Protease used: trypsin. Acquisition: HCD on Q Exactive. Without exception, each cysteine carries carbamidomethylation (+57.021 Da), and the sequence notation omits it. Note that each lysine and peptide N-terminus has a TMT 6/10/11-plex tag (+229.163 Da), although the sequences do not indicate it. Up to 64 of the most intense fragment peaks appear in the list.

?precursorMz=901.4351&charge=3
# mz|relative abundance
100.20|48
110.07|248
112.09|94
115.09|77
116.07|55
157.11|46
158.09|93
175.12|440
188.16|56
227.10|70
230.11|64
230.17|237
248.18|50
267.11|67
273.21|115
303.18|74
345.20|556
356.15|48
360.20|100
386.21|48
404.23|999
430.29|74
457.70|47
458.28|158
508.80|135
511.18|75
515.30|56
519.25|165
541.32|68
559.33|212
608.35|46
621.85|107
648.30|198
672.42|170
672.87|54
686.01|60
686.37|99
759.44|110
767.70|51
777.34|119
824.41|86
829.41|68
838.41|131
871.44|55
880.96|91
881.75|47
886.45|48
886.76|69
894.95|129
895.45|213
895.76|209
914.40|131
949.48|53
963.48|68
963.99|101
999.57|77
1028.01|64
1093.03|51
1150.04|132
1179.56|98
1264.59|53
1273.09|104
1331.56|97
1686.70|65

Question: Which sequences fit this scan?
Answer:
- DLTLSTRPEEGCSLHEEDTQR [very high, 99%]

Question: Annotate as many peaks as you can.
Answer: {"imm H": 110.07, "imm R-NH3": 112.09, "y1-H2O+": 157.11, "y1-NH3+": 158.09, "y1+": 175.12, "PE internal": 227.10, "TQ internal": 230.11, "tag ion": 230.17, "HE internal": 267.11, "y2+": 303.18, "b1+": 345.20, "PEE internal": 356.15, "y3-H2O+": 386.21, "y3+": 404.23, "a2+": 430.29, "y7++": 457.70, "b2+": 458.28, "b7++": 508.80, "HEED internal": 511.18, "y4+": 519.25, "b3-H2O+": 541.32, "b3+": 559.33, "b9++": 621.85, "y5+": 648.30, "b4+": 672.42, "b10++": 686.37, "b5+": 759.44, "y6+": 777.34, "b13-H2O++": 829.41, "b13++": 838.41, "b14-NH3++": 886.45, "b14++": 894.95, "b14++ 13C": 895.45, "prec-NH3+++": 895.76, "y7+": 914.40, "b15++": 963.48, "b15++ 13C": 963.99, "b7-NH3+": 999.57, "b16++": 1028.01, "b18++": 1150.04, "y20++": 1179.56, "b20++": 1264.59, "y11+": 1331.56, "y14+": 1686.70}

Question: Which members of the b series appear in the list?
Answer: b1, b2, b3, b4, b5, b7, b9, b10, b13, b14, b15, b16, b18 and b20.

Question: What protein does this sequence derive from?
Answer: Telethonin (Tcap, O70548), residues 27 to 47 (other genes whose proteins hold it: 1).